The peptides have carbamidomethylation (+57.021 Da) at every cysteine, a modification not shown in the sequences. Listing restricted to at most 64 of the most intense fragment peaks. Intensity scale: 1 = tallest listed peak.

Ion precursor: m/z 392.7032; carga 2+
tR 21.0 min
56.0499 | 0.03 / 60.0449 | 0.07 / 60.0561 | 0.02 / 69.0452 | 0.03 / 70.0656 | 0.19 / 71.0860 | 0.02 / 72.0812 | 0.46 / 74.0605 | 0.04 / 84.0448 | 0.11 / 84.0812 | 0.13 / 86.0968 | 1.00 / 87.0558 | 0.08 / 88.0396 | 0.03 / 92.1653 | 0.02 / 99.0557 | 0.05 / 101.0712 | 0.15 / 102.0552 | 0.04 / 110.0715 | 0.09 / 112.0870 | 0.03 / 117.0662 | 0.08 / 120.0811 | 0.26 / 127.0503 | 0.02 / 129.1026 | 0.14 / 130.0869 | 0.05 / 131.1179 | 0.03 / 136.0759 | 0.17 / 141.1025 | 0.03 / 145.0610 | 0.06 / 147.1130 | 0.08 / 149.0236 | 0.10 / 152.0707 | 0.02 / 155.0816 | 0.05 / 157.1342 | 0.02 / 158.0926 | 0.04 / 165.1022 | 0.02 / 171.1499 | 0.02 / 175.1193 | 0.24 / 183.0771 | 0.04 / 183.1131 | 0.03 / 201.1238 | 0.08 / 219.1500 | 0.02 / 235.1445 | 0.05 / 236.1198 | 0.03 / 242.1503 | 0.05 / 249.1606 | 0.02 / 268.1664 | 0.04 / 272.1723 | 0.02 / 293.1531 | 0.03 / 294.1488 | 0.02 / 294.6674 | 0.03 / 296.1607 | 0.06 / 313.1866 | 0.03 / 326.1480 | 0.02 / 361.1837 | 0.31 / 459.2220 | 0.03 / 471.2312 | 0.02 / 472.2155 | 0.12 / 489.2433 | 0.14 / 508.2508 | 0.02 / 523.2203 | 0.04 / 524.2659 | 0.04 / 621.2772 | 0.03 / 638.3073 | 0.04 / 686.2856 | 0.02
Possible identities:
1) [-17.0265]-QALQGER, 95%
Mods: cyclisation to pyroglutamate on the N-terminus
Chemical formula: C32H53N11O12
Precursor mass error: +5.5 ppm
Matched intensity: 46%
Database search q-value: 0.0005
Source protein: Neurofilament light polypeptide (Nefl, P08551)
Taxon: Mus musculus
Stretches of unproven order: Q1-A2, G5-E6
Peaks accounted for: 84.0448 is a1; 86.0968 is immonium L/I; 101.0712 is immonium Q; 102.0552 is immonium E; 112.0870 is immonium R-NH3; 155.0816 is a2; 158.0926 is y1-NH3; 175.1193 is y1; 183.0771 is b2; 236.1198 is y4-H2O++; 242.1503 is int. LQ; 268.1664 is a3; 293.1531 is y5-NH3++; 296.1607 is b3; 313.1866 is int. ALQ; 361.1837 is y3; 471.2312 is y4-H2O; 472.2155 is y4-NH3; 489.2433 is y4

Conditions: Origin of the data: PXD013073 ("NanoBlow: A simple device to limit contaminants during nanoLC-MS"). The sample is from Mus musculus. Recorded for this sample: material: brain tryptic digest; dose: 100 ng peptide injected. Enzyme used for proteolysis: trypsin. The instrument was Q Exactive, and the fragmentation method was HCD.